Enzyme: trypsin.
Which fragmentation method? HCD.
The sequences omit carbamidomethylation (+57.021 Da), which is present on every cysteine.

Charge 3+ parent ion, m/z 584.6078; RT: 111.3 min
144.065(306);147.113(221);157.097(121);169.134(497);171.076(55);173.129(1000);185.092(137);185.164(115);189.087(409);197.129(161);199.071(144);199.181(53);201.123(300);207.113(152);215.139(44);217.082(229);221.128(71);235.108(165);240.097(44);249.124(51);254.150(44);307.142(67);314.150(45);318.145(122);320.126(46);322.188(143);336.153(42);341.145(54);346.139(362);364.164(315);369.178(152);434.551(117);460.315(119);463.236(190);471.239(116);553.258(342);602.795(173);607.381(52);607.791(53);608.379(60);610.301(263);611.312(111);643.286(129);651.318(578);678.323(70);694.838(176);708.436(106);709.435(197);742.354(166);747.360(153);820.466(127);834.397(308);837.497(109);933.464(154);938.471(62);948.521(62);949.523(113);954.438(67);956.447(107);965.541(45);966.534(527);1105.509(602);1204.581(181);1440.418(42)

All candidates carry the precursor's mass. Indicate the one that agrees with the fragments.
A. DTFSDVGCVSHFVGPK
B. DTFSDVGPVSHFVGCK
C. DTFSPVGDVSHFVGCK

Which one? C, DTFSPVGDVSHFVGCK.

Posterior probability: 99%
Fragment assignments: {"y1": 147.113, "internal VG": 157.097, "internal PV-CO": 169.134, "internal SP": 185.092, "a2": 189.087, "internal PV": 197.129, "b2-H2O": 199.071, "internal FS-CO": 207.113, "b2": 217.082, "internal TF-CO": 221.128, "internal FS": 235.108, "internal TF": 249.124, "internal PVG": 254.150, "y2": 307.142, "a3": 336.153, "b3-H2O": 346.139, "y3": 364.164, "internal PVGD": 369.178, "y4": 463.236, "y10^2": 553.258, "y11^2": 602.795, "y5": 610.301, "y12^2": 651.318, "y6": 747.360, "y7": 834.397, "y8": 933.464, "y10": 1105.509, "y11": 1204.581}